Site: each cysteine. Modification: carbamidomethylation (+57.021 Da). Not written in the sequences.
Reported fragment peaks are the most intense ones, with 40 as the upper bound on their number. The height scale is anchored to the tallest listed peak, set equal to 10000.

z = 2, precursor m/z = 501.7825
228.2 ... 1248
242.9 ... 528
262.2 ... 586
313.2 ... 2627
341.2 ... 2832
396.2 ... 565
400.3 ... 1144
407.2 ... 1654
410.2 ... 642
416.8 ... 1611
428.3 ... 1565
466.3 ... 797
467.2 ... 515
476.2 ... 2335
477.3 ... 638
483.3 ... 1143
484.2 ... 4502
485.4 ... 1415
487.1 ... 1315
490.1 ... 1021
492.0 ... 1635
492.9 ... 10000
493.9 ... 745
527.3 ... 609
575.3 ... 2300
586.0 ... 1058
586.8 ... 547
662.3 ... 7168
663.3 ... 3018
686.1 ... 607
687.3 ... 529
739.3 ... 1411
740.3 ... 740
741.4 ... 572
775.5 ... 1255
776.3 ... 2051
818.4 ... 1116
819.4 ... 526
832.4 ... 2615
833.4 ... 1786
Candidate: GLGLSVDVSR
Assignment confidence: 99%
Formula: C42H75N13O15
Precursor mass error: -0.1 ppm
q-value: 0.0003
Organism: Ceratopteris richardii
Assignments:
228.2 ... 1248 "b3"
242.9 ... 528 "?"
262.2 ... 586 "y2"
313.2 ... 2627 "a4"
341.2 ... 2832 "b4"
396.2 ... 565 "?"
400.3 ... 1144 "?"
407.2 ... 1654 "?"
410.2 ... 642 "b5-H2O"
416.8 ... 1611 "y8++"
428.3 ... 1565 "b5"
466.3 ... 797 "?"
467.2 ... 515 "?"
476.2 ... 2335 "y4"
477.3 ... 638 "y4 13C"
483.3 ... 1143 "?"
484.2 ... 4502 "?"
485.4 ... 1415 "?"
487.1 ... 1315 "?"
490.1 ... 1021 "?"
492.0 ... 1635 "?"
492.9 ... 10000 "precursor-H2O++"
493.9 ... 745 "?"
527.3 ... 609 "b6"
575.3 ... 2300 "y5"
586.0 ... 1058 "?"
586.8 ... 547 "?"
662.3 ... 7168 "y6"
663.3 ... 3018 "y6 13C"
686.1 ... 607 "?"
687.3 ... 529 "?"
739.3 ... 1411 "?"
740.3 ... 740 "?"
741.4 ... 572 "b8"
775.5 ... 1255 "y7"
776.3 ... 2051 "?"
818.4 ... 1116 "?"
819.4 ... 526 "?"
832.4 ... 2615 "y8"
833.4 ... 1786 "y8 13C"

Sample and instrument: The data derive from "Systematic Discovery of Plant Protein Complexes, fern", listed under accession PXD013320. Sample source (organism): Ceratopteris richardii. Experimental condition: run type: fraction series; material: frond extract; extract: native extract, size exclusion chromatography. Proteins were proteolysed with trypsin. The instrument in this experiment was Orbitrap Fusion. Low-resolution MS/MS; allow 0.5 m/z on fragment masses.